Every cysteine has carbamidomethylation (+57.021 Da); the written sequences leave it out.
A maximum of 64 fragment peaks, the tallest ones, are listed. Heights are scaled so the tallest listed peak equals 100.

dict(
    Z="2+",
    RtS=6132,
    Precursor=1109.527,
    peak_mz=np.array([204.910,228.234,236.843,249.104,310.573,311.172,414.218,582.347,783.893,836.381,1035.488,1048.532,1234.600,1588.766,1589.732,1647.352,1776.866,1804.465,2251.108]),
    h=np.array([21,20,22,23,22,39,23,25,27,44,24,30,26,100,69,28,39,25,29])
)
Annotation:
mz,ion
836.381,y7
1048.532,y9 +LV
1588.766,y13
1035.488,y19-NH3²⁺
311.172,int(PGGV)
Proposed peptides:
#1 MPGGVSTPEQWLVMDDLSQK	90%
Mods: none
Molecular formula: C96H152N24O32S2
Intensity explained: 37%
Backbone bonds with an ion: 3 of 19
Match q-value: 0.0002
Taxon: Bacillus subtilis
Precursor neutral mass: 2217.039 Da
Residues whose order the peaks leave open: M1-T7, P8-W11, L12-V13, M14-K20

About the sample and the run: Species listed for the study: Escherichia coli and Bacillus subtilis subsp. subtilis 6051-HGW. Sample conditions: strain: ATCC 6051; material: cells; medium: Bacillus minimal medium with glucose; treatment: glucose-2-13C labeling; dose: 0% 13C2 glucose (natural abundance). Proteins were cut into peptides with trypsin. MS2 spectra: HCD, acquired on Q Exactive Plus.